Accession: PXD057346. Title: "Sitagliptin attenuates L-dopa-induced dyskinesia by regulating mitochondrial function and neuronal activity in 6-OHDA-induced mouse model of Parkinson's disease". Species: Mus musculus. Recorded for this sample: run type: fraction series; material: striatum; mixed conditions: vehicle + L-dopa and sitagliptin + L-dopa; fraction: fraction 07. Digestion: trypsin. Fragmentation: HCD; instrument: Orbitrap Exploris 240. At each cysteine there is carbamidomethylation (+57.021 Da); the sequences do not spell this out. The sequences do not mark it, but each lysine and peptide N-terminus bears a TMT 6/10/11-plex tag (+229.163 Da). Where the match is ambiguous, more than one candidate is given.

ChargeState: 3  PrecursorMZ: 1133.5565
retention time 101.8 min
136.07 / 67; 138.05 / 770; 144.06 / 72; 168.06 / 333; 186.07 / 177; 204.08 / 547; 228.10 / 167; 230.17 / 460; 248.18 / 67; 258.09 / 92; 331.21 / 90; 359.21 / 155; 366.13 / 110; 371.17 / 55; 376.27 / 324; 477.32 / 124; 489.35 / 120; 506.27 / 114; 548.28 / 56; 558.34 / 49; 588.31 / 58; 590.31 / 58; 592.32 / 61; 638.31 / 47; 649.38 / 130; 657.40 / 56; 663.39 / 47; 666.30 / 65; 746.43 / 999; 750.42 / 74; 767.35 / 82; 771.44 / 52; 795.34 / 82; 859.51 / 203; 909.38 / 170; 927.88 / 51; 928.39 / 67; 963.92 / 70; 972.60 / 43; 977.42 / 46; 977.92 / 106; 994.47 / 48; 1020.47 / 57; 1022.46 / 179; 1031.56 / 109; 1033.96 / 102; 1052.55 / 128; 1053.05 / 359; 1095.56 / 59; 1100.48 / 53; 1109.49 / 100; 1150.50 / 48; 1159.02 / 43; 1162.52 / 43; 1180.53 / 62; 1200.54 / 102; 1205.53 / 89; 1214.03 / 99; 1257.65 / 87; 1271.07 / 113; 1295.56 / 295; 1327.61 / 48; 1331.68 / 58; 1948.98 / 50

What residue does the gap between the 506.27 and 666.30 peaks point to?
For a gap of 160.03, the match is cysteine (C) with carbamidomethylation, with residue mass 160.03.

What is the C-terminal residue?
The residue is lysine (K).

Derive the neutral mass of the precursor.
The expression (m/z − 1.00728) × 3 evaluates to 3397.648 Da.

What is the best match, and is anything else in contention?
EFCENLSADCRENVIMTQILPCIK
Confidence in the match: 0.99

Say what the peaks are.
y1	376.27
y2	489.35
y3	649.38
y4	746.43
y5	859.51
y6	972.60
y15 2+	1052.55
b1	359.21
b2	506.27
b3	666.30
b4	795.34
b5	909.38
b6	1022.46
b7	1109.49
b8	1180.53
b9	1295.56
b13 2+	927.88
b14 2+	977.42
b15 2+	1033.96
b18 2+	1214.03
b8-H2O	1162.52
b18-NH3 2+	1205.53
a1	331.21
a3	638.31
a4	767.35
a6	994.47
int. PC	258.09
int. LPC	371.17
tag ion	230.17
b13 2+ M+1	928.39

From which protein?
Serine/threonine-protein phosphatase 2A 65 kDa regulatory subunit A alpha isoform (Ppp2r1a, Q76MZ3), residues 308 to 331.

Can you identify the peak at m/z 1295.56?
The peak at m/z 1295.56 belongs to b9, i.e. the first 9 residues (EFCENLSAD), charge 1+.

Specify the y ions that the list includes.
y1, y2, y3, y4, y5, y6 and y15.

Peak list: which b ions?
b1, b2, b3, b4, b5, b6, b7, b8, b9, b13, b14, b15 and b18.